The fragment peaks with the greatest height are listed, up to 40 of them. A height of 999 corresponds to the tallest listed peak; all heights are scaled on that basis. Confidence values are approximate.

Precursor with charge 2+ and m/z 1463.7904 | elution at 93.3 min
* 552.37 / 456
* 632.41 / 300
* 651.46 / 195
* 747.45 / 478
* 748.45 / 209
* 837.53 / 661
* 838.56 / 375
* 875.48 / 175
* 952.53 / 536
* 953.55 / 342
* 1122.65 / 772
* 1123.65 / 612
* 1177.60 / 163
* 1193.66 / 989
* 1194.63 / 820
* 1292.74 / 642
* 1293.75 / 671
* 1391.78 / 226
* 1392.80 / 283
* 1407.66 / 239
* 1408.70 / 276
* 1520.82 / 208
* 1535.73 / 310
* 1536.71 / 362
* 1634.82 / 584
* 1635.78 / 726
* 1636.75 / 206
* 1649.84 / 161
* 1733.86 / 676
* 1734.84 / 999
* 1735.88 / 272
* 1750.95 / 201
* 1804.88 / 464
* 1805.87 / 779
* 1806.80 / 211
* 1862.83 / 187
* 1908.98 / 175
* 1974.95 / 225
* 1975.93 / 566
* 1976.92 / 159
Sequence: [TMTpro]-VLDDQGSGTTEQVVAGIDWVTK[TMTpro]
Reliability: almost certain
PTMs: a TMTpro tag on the N-terminus and a TMTpro tag on K22 | Calculated monoisotopic mass: 2925.5581 Da | Mass error: +2.8 ppm | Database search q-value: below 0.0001 | Source protein: Alkaline serine exoprotease A (KY5_6331, A0A291QHZ8) | Neutral mass: 2925.566 Da | Order not fixed by the main ion series: V1-D3, G6-T9, T10-E11, G16-I17, T21-K22
Fragment ions: y2 552.37, y3 651.46, y4 837.53, y5 952.53, y7 1122.65, y8 1193.66, y9 1292.74, y10 1391.78, b3 632.41, b4 747.45, b5 875.48, b9 1177.60, b11 1407.66, b12 1535.73, b13 1634.82, b14 1733.86, b15 1804.88, b17 1974.95, b4 isotope 748.45, y4 isotope 838.56, y5 isotope 953.55, y7 isotope 1123.65, y8 isotope 1194.63, b12 isotope 1536.71, b13 isotope 1635.78

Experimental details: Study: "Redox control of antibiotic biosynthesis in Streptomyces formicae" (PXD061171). The biological material was derived from Streptomyces formicae. Conditions of this sample: material: whole-cell biomass; medium: SFM agar; time: 5 days growth. The protease used was trypsin. How were the spectra acquired? On Orbitrap Eclipse, using CID. Fragments were measured at unit resolution, so match them within 0.5 m/z.